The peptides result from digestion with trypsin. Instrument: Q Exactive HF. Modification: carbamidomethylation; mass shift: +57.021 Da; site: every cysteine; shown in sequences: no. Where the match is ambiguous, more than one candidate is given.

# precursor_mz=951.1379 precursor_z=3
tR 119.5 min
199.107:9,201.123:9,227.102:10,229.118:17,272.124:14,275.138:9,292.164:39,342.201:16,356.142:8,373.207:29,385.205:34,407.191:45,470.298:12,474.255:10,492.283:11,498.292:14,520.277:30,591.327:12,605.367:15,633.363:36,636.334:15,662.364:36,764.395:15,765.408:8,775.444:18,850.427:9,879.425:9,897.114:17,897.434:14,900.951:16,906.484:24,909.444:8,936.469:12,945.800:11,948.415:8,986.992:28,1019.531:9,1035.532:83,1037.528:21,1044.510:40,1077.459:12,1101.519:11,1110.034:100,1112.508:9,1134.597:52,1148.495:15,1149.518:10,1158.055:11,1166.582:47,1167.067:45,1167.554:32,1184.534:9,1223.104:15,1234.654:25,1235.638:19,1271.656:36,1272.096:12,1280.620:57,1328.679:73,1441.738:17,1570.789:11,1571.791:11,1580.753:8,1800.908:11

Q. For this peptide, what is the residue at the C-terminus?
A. Arginine [R].

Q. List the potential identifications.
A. YKDLIMDTATEEIGHVEMIATMIAR
Confidence: near certain

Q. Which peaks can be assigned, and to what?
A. int. DL-CO (201.123) | int. DL (229.118) | b2-NH3 (275.138) | b2 (292.164) | int. DLI (342.201) | b3 (407.191) | int. KDLI (470.298) | a4 (492.283) | b4 (520.277) | y5 (591.327) | a5 (605.367) | b5 (633.363) | y11++ (636.334) | y6 (662.364) | b6 (764.395) | y7 (775.444) | y15++ (850.427) | b7 (879.425) | y16++ (900.951) | y8 (906.484) | y17++ (936.469) | y18++ (986.992) | y9 (1035.532) | y19++ (1044.510) | y20-NH3++ (1101.519) | y20++ (1110.034) | y10 (1134.597) | y21-NH3++ (1158.055) | y21++ (1166.582) | y22++ (1223.104) | y11 (1271.656) | y23-NH3++ (1272.096) | y23++ (1280.620) | y12 (1328.679) | y14 (1570.789) | y14 iso1 (1571.791) | b14 (1580.753) | y16 (1800.908)

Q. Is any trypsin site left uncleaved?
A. Missed after K2; count 1.

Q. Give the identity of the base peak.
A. At m/z 1110.034 the ion is y20++, which denotes the last 20 residues (MDTATEEIGHVEMIATMIAR), charge 2+.

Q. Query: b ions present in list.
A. b2, b3, b4, b5, b6, b7 and b14.